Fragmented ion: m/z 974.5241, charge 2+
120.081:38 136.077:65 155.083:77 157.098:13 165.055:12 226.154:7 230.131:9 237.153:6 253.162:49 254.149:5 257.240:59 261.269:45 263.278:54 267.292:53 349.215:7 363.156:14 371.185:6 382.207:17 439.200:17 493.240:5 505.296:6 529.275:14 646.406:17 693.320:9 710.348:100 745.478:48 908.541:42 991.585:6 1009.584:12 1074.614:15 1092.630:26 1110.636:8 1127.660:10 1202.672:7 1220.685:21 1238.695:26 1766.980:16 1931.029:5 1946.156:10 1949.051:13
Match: [+304.2071]-VLEVYTTQPGVQFY, firm
Modifications: a TMTpro tag on the N-terminus; Calculated mass: 1947.0314 Da; Error: +1.1 ppm; Intensity explained: 60%; Cleavages seen: 7 of 13; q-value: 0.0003; From protein: Aldose 1-epimerase (Galm, G3HSZ6); Position in protein: 268-281; Measured neutral mass: 1947.034 Da; Order not shown by the fragments: V1-E3, P9-F13
Fragment assignments:
  120.081 imm(F)
  136.077 imm(Y)
  155.083 int(PG)
  157.098 int(GV)
  254.149 int(PGV)
  382.207 int(QPGV)
  439.200 y3-H2O
  529.275 int(PGVQF)
  646.406 b3
  693.320 y6-NH3
  710.348 y6
  745.478 b4
  908.541 b5
  991.585 b6-H2O
  1009.584 b6
  1092.630 b7-H2O
  1110.636 b7
  1220.685 b8-H2O
  1238.695 b8
  1766.980 b13

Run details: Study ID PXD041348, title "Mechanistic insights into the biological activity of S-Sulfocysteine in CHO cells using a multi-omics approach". Taxonomy: Cricetulus griseus. Sample conditions: run type: fraction series; strain: CHO-K1 GS; material: cells; extract: tryptic peptides, high pH reversed-phase fraction; fraction: fraction 3. Proteins were subjected to digestion with trypsin. The measurements were made on timsTOF Pro.